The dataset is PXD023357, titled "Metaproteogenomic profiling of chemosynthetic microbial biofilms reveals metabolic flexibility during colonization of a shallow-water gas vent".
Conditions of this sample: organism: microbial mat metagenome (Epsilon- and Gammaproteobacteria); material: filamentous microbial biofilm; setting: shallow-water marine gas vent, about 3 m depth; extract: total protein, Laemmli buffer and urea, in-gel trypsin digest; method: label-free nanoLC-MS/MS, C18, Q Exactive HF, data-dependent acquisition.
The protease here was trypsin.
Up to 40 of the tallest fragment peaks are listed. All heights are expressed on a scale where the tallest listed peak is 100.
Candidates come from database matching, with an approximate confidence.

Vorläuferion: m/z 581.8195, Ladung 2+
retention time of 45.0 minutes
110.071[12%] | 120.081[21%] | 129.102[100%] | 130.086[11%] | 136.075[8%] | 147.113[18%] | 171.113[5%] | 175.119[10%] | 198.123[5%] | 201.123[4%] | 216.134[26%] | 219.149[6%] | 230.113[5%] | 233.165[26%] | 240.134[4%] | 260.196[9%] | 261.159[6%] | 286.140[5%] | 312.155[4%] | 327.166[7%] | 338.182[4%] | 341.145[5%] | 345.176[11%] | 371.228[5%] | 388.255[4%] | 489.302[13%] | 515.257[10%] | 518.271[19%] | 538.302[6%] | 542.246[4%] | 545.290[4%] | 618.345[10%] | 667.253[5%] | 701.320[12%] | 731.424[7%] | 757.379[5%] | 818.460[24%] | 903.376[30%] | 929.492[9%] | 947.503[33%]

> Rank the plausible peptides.
SKESLETQLK [99%]

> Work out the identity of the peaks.
y1-H2O	129.102
y1-NH3	130.086
y1	147.113
b2-H2O	198.123
SL internal	201.123
b2	216.134
TQ internal	230.113
y2	260.196
b3-H2O	327.166
b3	345.176
y3-NH3	371.228
y3	388.255
y4	489.302
y9 2+	538.302
b5	545.290
y5	618.345
y6	731.424
b7-H2O	757.379
y7	818.460
y8-H2O	929.492
y8	947.503

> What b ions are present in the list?
b2, b3 and b5.

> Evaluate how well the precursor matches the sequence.
Using the theoretical m/z of 581.8193, one obtains an error of +0.3 ppm.

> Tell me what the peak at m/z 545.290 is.
m/z 545.290 is identified as b5, representing the first 5 residues (SKESL), charge 1+.